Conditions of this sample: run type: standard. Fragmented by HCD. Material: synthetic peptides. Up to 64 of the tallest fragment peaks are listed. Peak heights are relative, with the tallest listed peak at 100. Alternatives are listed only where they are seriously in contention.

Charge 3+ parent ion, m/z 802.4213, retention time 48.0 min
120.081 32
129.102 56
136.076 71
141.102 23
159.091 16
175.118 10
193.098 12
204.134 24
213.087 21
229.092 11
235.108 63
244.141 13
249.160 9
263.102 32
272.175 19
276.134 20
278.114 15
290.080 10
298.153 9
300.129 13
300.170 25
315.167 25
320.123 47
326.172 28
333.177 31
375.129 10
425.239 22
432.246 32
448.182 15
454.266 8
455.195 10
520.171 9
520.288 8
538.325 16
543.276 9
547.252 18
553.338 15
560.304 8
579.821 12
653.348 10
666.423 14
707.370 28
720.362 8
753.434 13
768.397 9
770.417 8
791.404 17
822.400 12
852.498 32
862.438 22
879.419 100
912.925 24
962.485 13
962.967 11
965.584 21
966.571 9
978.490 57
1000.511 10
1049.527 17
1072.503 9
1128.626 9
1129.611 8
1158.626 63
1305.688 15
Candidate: IWKPDIVLYNNAVGDFQVEGK
Chance of being right: 99%
Mods: none; Intensity explained: 69%; Bonds covered: 13 of 20; Precursor neutral mass: 2404.242 Da
Marked peaks: 879.419 -> y8, 136.076 -> immonium Y, 235.108 -> internal DF-CO, 978.490 -> y9, 129.102 -> y1-H2O, 320.123 -> internal GDF, 432.246 -> y4, 263.102 -> internal DF, 852.498 -> b7, 120.081 -> immonium F, 333.177 -> y3, 707.370 -> y6, 326.172 -> internal PDI, 300.170 -> b2, 315.167 -> y3-H2O, 204.134 -> y2, 425.239 -> internal PDIV, 213.087 -> internal PD, 965.584 -> b8, 276.134 -> internal FQ, 272.175 -> a2, 1049.527 -> y10, 538.325 -> internal PDIVL, 159.091 -> immonium W, 448.182 -> internal GDFQ, 278.114 -> internal YN, 753.434 -> b6, 300.129 -> internal NNA, 822.400 -> y7, 229.092 -> internal NN, 543.276 -> y5-NH3, 560.304 -> y5, 454.266 -> internal KPDI